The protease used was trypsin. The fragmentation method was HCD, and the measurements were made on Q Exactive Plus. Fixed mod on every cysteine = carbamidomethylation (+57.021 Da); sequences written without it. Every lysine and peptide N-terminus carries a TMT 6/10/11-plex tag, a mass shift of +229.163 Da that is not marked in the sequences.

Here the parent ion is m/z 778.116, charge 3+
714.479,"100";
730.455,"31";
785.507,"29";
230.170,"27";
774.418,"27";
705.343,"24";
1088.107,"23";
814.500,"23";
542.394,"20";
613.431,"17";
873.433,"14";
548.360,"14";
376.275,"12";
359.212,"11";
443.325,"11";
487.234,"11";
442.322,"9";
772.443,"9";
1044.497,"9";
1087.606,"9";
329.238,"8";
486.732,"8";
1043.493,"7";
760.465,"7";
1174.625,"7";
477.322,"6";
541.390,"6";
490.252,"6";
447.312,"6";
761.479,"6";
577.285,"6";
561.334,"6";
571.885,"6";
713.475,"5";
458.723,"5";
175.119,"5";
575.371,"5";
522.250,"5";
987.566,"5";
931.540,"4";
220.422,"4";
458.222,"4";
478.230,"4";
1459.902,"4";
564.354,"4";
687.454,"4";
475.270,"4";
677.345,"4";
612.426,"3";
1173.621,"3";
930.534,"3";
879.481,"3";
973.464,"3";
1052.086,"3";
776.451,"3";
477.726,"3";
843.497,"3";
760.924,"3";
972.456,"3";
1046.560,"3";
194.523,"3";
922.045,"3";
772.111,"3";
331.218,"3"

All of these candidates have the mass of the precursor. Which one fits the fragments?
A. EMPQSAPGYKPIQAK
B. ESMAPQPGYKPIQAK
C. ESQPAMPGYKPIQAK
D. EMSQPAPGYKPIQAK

Candidate D, EMSQPAPGYKPIQAK. For the b and y ions, the match counts are 14 for A, 13 for B, 12 for C and 17 for D.

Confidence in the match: 99%
What each peak is:
* 230.170 = tag ion
* 331.218 = a1
* 359.212 = b1
* 376.275 = y1
* 447.312 = y2
* 490.252 = b2
* 571.885 = y6^2
* 575.371 = y3
* 577.285 = b3
* 677.345 = a4
* 705.343 = b4
* 730.455 = y9^2
* 772.111 = p-18^3
* 772.443 = p-17^3
* 774.418 = b10^2
* 785.507 = y5
* 814.500 = y11^2
* 843.497 = int PAPGYK
* 873.433 = b6
* 879.481 = b12^2
* 922.045 = y13^2
* 987.566 = y14^2
* 1459.902 = y9